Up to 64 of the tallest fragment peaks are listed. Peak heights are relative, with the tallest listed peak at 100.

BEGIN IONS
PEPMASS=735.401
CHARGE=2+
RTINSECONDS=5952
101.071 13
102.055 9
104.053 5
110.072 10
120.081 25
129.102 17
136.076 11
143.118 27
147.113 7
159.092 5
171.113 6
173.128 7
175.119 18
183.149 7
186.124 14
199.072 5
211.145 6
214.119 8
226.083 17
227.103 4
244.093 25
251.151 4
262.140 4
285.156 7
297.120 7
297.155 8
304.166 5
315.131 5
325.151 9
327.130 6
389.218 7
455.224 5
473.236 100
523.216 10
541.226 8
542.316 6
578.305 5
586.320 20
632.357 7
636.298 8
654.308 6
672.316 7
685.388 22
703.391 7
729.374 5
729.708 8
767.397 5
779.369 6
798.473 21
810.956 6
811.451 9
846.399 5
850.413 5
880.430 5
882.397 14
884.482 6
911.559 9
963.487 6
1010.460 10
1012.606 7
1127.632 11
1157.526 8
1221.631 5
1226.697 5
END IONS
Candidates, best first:
- ENVDTLIVIPNDK [0.90]
Modifications: none
Formula: C64H108N16O23
Calculated mass: 1468.7773 Da
Share of listed intensity explained: 53%
Cleavages seen: 10 of 12
Order not shown by the fragments: E1-N2, P10-N11
Ion assignments: 102.06 = a1, 129.10 = y1-18, 147.11 = y1, 183.15 = internal IP-28, 186.12 = internal NV-28, 211.15 = internal IP, 214.12 = internal NV, 226.08 = b2-18, 244.09 = b2, 262.14 = y2, 325.15 = b3-18, 327.13 = internal PND, 455.22 = y4-18, 473.24 = y4, 541.23 = b5-18, 586.32 = y5, 654.31 = b6-18, 672.32 = b6, 685.39 = y6, 767.40 = b7-18, 798.47 = y7, 911.56 = y8, 1012.61 = y9, 1127.63 = y10, 1226.70 = y11

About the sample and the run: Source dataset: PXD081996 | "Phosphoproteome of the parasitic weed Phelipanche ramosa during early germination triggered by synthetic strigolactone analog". Recorded for this sample: organism: Phelipanche ramosa; material: seeds. Protein cleavage by trypsin. The instrument was Orbitrap Exploris 240, and the fragmentation method was HCD.